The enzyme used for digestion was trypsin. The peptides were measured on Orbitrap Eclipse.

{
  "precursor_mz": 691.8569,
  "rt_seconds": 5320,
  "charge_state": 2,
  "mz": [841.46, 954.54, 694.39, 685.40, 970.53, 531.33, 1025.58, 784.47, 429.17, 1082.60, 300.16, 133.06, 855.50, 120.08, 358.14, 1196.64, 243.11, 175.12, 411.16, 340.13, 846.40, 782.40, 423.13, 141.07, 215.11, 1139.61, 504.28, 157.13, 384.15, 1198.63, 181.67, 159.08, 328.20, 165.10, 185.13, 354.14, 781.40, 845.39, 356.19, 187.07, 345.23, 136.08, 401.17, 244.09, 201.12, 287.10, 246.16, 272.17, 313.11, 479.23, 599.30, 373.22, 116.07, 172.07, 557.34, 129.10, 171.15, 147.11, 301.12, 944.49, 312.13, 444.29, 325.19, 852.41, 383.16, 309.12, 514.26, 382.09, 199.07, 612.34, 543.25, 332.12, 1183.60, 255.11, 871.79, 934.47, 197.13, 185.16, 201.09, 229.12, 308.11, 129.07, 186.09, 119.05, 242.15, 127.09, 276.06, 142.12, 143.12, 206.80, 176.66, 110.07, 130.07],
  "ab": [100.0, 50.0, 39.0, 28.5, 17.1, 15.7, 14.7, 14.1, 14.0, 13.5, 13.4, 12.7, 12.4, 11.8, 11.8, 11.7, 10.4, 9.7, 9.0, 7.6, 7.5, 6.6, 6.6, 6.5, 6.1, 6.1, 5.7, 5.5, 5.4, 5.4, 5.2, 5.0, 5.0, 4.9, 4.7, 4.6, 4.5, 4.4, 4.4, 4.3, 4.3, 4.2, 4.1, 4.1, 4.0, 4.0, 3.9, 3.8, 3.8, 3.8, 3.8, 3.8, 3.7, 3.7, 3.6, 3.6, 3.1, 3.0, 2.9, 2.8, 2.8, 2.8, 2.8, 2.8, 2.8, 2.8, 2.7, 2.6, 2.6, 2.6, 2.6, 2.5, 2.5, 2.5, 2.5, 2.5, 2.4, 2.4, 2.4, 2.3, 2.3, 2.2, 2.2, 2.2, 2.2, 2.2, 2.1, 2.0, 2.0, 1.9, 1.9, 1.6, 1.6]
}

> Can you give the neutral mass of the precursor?
The neutral mass is 1381.699 Da, from (m/z − 1.00728) × 2.

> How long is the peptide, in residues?
Length: 14 residues.

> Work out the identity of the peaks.
m/z 175.12: y1
m/z 246.16: y2
m/z 345.23: y3
m/z 444.29: y4
m/z 531.33: y5
m/z 694.39: y6
m/z 841.46: y7
m/z 954.54: y8
m/z 1025.58: y9
m/z 1082.60: y10
m/z 1139.61: y11
m/z 1196.64: y12
m/z 187.07: b2
m/z 244.09: b3
m/z 301.12: b4
m/z 358.14: b5
m/z 429.17: b6
m/z 328.20: y3-NH3
m/z 504.28: y9-H2O++
m/z 340.13: b5-H2O
m/z 411.16: b6-H2O
m/z 159.08: a2
m/z 129.07: internal-GA
m/z 172.07: internal-GGG
m/z 186.09: internal-GGA
m/z 243.11: internal-GGGA
m/z 287.10: internal-DGGG
m/z 120.08: imm. F
m/z 136.08: imm. Y

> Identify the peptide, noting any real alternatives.
ADGGGAIFYSVVAR
ID confidence: 99%
Likely co-fragmented peptide: LADLDAVGAAITPR, charge 2, m/z 691.89; its peaks: b2 185.13, y2 272.17, b3 300.16, y3 373.22, y5 557.34, b6 599.30, y7 685.40, y8 784.47, y9 855.50, y10 970.53